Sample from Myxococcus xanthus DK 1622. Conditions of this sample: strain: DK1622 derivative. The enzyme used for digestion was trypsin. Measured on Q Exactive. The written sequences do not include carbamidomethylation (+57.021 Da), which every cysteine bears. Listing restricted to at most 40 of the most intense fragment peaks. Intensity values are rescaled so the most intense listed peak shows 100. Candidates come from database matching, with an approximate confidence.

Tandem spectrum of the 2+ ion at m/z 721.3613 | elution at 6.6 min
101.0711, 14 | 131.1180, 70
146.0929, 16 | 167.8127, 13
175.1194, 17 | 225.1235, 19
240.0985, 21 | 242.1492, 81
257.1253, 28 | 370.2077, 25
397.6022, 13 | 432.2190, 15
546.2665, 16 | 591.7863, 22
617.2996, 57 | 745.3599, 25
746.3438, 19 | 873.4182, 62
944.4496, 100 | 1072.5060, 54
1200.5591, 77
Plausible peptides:
- LQQQAQQANQER, probability 99%
PTMs: none
Calculated mass: 1440.7070 Da
Precursor error: +0.8 ppm
Share of listed intensity explained: 80%
Backbone bonds with an ion: 9 of 11
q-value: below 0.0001
Measured neutral mass: 1440.708 Da
What each peak is: 101.07 is Imm-Q; 175.12 is y(1); 225.12 is b(2)-NH3; 242.15 is b(2); 257.13 is QQ internal; 370.21 is b(3); 432.22 is y(3); 546.27 is y(4); 591.79 is y(10)-H2O²⁺; 617.30 is y(5); 745.36 is y(6); 873.42 is y(7); 944.45 is y(8); 1072.51 is y(9); 1200.56 is y(10)